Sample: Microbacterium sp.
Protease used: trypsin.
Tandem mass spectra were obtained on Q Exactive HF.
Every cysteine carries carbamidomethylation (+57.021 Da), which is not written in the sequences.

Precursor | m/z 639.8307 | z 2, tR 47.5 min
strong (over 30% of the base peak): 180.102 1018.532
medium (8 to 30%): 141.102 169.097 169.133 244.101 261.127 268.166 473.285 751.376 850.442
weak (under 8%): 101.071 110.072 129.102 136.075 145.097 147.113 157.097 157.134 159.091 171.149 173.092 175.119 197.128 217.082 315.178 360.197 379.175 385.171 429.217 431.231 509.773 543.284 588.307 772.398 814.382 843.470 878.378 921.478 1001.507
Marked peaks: 175.119 [y1 +R], 360.197 [y3 +AN], 473.285 [y4 +L], 588.307 [y5 +D], 751.376 [y6 +Y], 850.442 [y7 +V], 921.478 [y8 +A], 1018.532 [y9 +P], 509.773 [y9++], 261.127 [b2 +LM(ox)], 429.217 [b4 +PA], 1001.507 [y9-NH3], 197.128 [b2-CH4SO], 141.102 [int. PA-CO], 169.097 [int. PA], 268.166 [int. PAV], 431.231 [int. PAVY], 136.075 [imm(Y)]
Interpretation: LM(ox)PAVYDLANR (0.99)
Elemental formula: C56H91N15O17S
Intensity explained: 57%
Backbone bonds with an ion: 8 of 10
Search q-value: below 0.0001
Precursor neutral mass: 1277.647 Da
Stretches of unproven order: L1-M2, A9-N10